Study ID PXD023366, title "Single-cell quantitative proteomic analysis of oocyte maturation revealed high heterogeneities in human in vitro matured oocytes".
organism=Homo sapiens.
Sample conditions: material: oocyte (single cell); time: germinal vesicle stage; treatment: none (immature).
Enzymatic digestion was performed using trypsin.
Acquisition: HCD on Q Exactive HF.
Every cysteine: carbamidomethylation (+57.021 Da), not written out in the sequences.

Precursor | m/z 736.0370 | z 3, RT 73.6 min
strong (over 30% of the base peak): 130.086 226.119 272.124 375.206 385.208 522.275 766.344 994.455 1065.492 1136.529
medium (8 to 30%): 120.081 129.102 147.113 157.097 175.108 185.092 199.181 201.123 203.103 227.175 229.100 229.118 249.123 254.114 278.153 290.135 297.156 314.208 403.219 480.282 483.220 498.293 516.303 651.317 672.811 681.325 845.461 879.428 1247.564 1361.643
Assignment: TTSLILDTPQAADLDEFPMK, probability 99%
Mods: none
Chemical formula: C97H156N22O34S
Precursor mass error: +0.8 ppm
Share of listed intensity explained: 95%
Bond coverage: 15 of 19
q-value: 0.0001
From protein: Inactive protein-arginine deiminase type-6 (PADI6, Q6TGC4)
Location: 372-391
Organism: Homo sapiens
Neutral mass: 2205.089 Da
Annotated peaks:
147.11 → y1
278.15 → y2
375.21 → y3
522.28 → y4
651.32 → y5
766.34 → y6
879.43 → y7
994.46 → y8
1065.49 → y9
1136.53 → y10
1361.64 → y12
681.33 → y12²⁺
203.10 → b2
290.14 → b3
403.22 → b4
516.30 → b5
845.46 → b8
129.10 → y1-H2O
130.09 → y1-NH3
1247.56 → y11-NH3
672.81 → y12-NH3²⁺
185.09 → b2-H2O
272.12 → b3-H2O
385.21 → b4-H2O
498.29 → b5-H2O
175.11 → a2
199.18 → LI-CO internal
201.12 → SL internal
226.12 → PQ internal
227.18 → LI internal
229.10 → PM internal
229.12 → LD internal
297.16 → PQA internal
314.21 → SLI internal
483.22 → PQAAD internal
120.08 → Imm-F